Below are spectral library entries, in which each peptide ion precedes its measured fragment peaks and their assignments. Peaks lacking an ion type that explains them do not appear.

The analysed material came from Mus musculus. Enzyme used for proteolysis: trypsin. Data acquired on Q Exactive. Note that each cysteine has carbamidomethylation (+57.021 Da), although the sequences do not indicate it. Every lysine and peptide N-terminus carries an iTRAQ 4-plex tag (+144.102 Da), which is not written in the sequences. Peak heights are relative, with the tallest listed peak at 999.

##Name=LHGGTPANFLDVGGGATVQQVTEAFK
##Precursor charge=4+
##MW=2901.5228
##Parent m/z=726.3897
m/z,I,assignment
101.071,125,immonium Q
120.081,445,immonium F
145.109,99,cleaved tag
173.128,141,internal TV-CO
183.113,86,internal TV-H2O
200.139,76,internal VQ-CO
201.123,85,internal TV
228.134,103,internal VQ
231.098,170,internal TE
257.124,151,internal QQ
283.140,225,internal PAN
291.215,797,y(1)
302.134,82,internal TEA
311.171,97,y(4)-NH3^2
376.185,84,internal FLD
389.720,258,b(7)^2
395.251,124,b(2)
438.283,784,y(2)
446.741,896,b(8)^2
509.322,695,y(3)
511.271,77,b(9)-H2O^2
520.276,666,b(9)^2
576.819,79,b(10)^2
592.333,504,b(5)-H2O
610.344,400,b(5)
620.354,108,y(4)-H2O
625.818,153,b(11)-NH3^2
634.331,733,b(11)^2
638.363,362,y(4)
658.316,93,internal PANFLD
683.867,94,b(12)^2
739.411,999,y(5)
769.400,100,b(15)^2
769.897,118,b(15)^2+i
778.432,264,b(7)
804.917,79,b(16)^2
838.480,319,y(6)
846.436,189,b(17)-H2O^2
892.477,551,b(8)
949.514,90,y(7)-NH3
966.540,145,y(7)
1039.543,240,b(9)
1077.574,104,y(8)-NH3
1094.602,91,y(8)
1152.628,108,b(10)
1267.650,192,b(11)
$$$$
Match confidence: firm

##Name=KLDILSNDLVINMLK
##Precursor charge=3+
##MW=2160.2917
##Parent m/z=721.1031
m/z,I,assignment
145.109,61,cleaved tag
185.165,45,internal LV-CO
201.124,33,internal LS
202.082,42,internal SN
213.160,26,internal LV
218.096,28,internal NM-CO
228.134,96,internal IN
229.118,21,internal LD
230.077,27,internal ND
246.091,30,internal NM
291.215,464,y(1)
317.109,86,internal SND
323.212,746,b(3)^2
327.202,40,internal VIN
343.161,19,internal NDL
359.174,47,internal INM
379.754,231,b(4)^2
404.299,314,y(2)
417.306,34,b(1)
430.193,44,internal LSND
436.297,184,b(5)^2
470.807,70,b(6)-H2O^2
479.813,84,b(6)^2
527.829,42,b(7)-H2O^2
530.391,27,b(2)
535.340,183,y(3)
536.835,76,b(7)^2
585.341,48,b(8)-H2O^2
585.836,137,b(8)-NH3^2
593.348,23,y(9)-H2O^2
594.348,999,b(8)^2
632.357,68,y(4)-NH3
645.418,371,b(3)
649.383,299,y(4)
730.508,34,a(4)
745.442,28,y(5)-NH3
758.503,205,b(4)
762.467,295,y(5)
861.536,109,y(6)
871.587,118,b(5)
940.608,37,b(6)-H2O
958.618,23,b(6)
1072.664,29,b(7)
1187.688,175,b(8)
1300.774,38,b(9)
$$$$
Match confidence: firm

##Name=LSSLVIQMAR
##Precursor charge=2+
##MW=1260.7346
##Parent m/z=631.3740
m/z,I,assignment
145.108,417,cleaved tag
158.092,80,y(1)-NH3
175.119,452,y(1)
201.123,41,internal SL
229.129,65,y(2)-NH3
230.198,125,a(1)
242.150,73,internal IQ
246.156,51,y(2)
258.193,153,b(1)
270.145,66,internal SSL-H2O
288.155,52,internal SSL
300.191,32,internal SLV
345.226,38,b(2)
360.170,73,y(3)-NH3
377.196,57,y(3)
387.223,111,internal SSLV
404.263,42,a(3)
414.247,140,b(3)-H2O
432.257,171,b(3)
488.228,60,y(4)-NH3
505.255,109,y(4)
517.347,86,a(4)
527.332,197,b(4)-H2O
545.342,209,b(4)
601.312,37,y(5)-NH3
618.339,239,y(5)
622.369,53,prec-H2O^2
644.410,271,b(5)
717.407,327,y(6)
757.495,63,b(6)
830.493,158,y(7)
885.552,48,b(7)
917.524,259,y(8)
986.544,44,y(9)-H2O
987.535,36,y(9)-NH3
1004.555,999,y(9)
$$$$
Match confidence: firm

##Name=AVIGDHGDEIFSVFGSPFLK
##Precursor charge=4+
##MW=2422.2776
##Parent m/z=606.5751
m/z,I,assignment
110.072,25,immonium H
120.081,455,immonium F
145.108,26,cleaved tag
205.097,50,internal FG
216.146,20,b(1)
217.134,129,internal PF-CO
245.129,79,internal PF
291.215,342,y(1)
292.129,23,internal FGS
315.215,41,b(2)
324.714,203,y(4)^2
359.225,25,y(5)-H2O^2
369.207,46,b(6)^2
387.736,19,y(6)-H2O^2
397.718,34,b(7)^2
404.299,406,y(2)
428.299,31,b(3)
455.232,281,b(8)^2
510.748,43,b(9)-H2O^2
510.803,28,y(8)-H2O^2
519.753,999,b(9)^2
551.368,273,y(3)
567.290,49,b(10)-H2O^2
576.295,446,b(10)^2
600.349,91,b(5)
648.422,370,y(4)
649.830,118,b(11)^2
684.340,535,b(12)-H2O^2
693.347,110,b(12)^2
733.875,32,b(13)-H2O^2
735.455,39,y(5)
737.407,31,b(6)
774.465,38,y(6)-H2O
792.476,99,y(6)
909.456,32,b(8)
939.544,39,y(7)
1038.500,56,b(9)
1151.583,39,b(10)
1367.673,26,b(12)-H2O
$$$$
Match confidence: firm